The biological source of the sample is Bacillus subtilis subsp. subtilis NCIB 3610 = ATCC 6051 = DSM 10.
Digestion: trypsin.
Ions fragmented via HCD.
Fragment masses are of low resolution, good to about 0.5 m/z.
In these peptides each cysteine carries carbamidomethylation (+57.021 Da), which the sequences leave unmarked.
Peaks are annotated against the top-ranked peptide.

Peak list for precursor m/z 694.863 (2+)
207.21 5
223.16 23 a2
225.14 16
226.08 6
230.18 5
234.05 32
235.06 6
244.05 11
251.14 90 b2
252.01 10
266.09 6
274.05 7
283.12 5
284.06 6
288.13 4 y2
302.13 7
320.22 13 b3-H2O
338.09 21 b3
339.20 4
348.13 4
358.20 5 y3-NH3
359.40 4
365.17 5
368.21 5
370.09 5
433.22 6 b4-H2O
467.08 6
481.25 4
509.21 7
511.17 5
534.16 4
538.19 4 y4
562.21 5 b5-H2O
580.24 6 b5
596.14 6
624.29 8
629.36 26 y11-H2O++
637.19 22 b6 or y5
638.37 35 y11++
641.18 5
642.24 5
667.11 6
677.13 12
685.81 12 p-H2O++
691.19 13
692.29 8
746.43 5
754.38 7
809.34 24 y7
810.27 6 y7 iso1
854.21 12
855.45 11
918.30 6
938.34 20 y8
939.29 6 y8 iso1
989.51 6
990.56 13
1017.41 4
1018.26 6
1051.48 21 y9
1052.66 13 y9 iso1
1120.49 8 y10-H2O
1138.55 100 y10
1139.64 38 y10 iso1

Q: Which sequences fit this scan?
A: IHSLEGDVYSIR
P(correct): 99%

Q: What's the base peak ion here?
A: m/z 1138.55 represents y10, namely the last 10 residues (SLEGDVYSIR), charge 1+.

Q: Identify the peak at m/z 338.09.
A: The ion b3 accounts for m/z 338.09: the first 3 residues (IHS), charge 1+.

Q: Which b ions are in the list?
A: b2, b3 and b5.